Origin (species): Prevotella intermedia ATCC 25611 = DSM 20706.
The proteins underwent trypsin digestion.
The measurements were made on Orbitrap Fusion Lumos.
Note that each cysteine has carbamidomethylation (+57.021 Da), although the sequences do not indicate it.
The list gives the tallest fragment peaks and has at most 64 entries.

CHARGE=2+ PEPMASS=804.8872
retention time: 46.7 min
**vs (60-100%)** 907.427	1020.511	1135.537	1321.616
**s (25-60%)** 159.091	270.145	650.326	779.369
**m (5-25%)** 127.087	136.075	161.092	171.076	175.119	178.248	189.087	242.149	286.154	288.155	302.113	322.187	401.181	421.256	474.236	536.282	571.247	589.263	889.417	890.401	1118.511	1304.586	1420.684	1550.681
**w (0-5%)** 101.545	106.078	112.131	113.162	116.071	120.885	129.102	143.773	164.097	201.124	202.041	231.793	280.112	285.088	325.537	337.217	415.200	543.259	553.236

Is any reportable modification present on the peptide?
Modifications to report: none.

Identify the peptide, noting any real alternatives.
STVWDIQENDVFR
Confidence in the match: confident, 99%

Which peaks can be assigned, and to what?
1135.537 (y9), 907.427 (y7), 1321.616 (y10), 1020.511 (y8), 270.145 (b3-18), 159.091 (imm(W)), 779.369 (y6), 650.326 (y5), 421.256 (y3), 890.401 (y7-17), 401.181 (VWD internal), 189.087 (b2), 302.113 (WD internal), 175.119 (y1), 171.076 (b2-18), 322.187 (y2), 288.155 (b3), 589.263 (b5), 1118.511 (y9-17), 474.236 (b4), 286.154 (VW internal), 889.417 (y7-18), 536.282 (y4), 161.092 (a2), 571.247 (b5-18), 1304.586 (y10-17), 1420.684 (y11), 242.149 (IQ internal), 543.259 (WDIQ internal), 201.124 (TV internal), 415.200 (WDI internal)

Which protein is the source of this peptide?
Uncharacterized protein (CLI71_07915, A0A2A6EDJ9), residues 16 to 28; it is shared, with other genes numbering 12.

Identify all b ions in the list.
b2, b3, b4 and b5.

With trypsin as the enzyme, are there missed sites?
Zero missed sites.